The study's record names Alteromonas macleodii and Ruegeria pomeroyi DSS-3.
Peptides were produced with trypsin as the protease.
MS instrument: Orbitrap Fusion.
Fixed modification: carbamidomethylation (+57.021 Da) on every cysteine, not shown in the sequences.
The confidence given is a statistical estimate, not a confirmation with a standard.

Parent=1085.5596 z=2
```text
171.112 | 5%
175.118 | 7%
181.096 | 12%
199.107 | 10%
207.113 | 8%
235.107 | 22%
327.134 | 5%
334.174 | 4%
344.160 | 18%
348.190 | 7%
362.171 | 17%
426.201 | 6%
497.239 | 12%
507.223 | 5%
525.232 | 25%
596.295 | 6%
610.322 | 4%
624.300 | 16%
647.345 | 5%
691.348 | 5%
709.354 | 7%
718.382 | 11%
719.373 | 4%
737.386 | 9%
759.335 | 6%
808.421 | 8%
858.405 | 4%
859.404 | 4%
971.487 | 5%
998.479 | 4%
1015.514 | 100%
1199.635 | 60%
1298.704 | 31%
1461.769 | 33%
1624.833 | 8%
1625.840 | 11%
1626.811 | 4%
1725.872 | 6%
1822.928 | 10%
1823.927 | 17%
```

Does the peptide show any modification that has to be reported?
No, none to report.

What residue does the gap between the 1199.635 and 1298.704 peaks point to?
The distance between the peaks is 99.069, which fits the residue mass of valine (V), 99.068.

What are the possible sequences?
YALPTYYVIAPAEASSNLAR (high)

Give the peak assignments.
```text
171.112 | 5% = internal PT-CO
175.118 | 7% = y1
181.096 | 12% = internal PT-H2O
199.107 | 10% = internal PT
207.113 | 8% = a2
235.107 | 22% = b2
327.134 | 5% = internal YY
334.174 | 4% = unassigned
344.160 | 18% = internal PTY-H2O
348.190 | 7% = b3
362.171 | 17% = internal PTY
426.201 | 6% = internal YYV
497.239 | 12% = unassigned
507.223 | 5% = unassigned
525.232 | 25% = internal PTYY
596.295 | 6% = unassigned
610.322 | 4% = unassigned
624.300 | 16% = internal PTYYV
647.345 | 5% = y6
691.348 | 5% = b6-H2O
709.354 | 7% = b6
718.382 | 11% = y7
719.373 | 4% = unassigned
737.386 | 9% = internal PTYYVI
759.335 | 6% = unassigned
808.421 | 8% = unassigned
858.405 | 4% = unassigned
859.404 | 4% = unassigned
971.487 | 5% = b8
998.479 | 4% = y10-NH3
1015.514 | 100% = y10
1199.635 | 60% = y12
1298.704 | 31% = y13
1461.769 | 33% = y14
1624.833 | 8% = y15
1625.840 | 11% = y15 iso1
1626.811 | 4% = unassigned
1725.872 | 6% = y16
1822.928 | 10% = y17
1823.927 | 17% = y17 iso1
```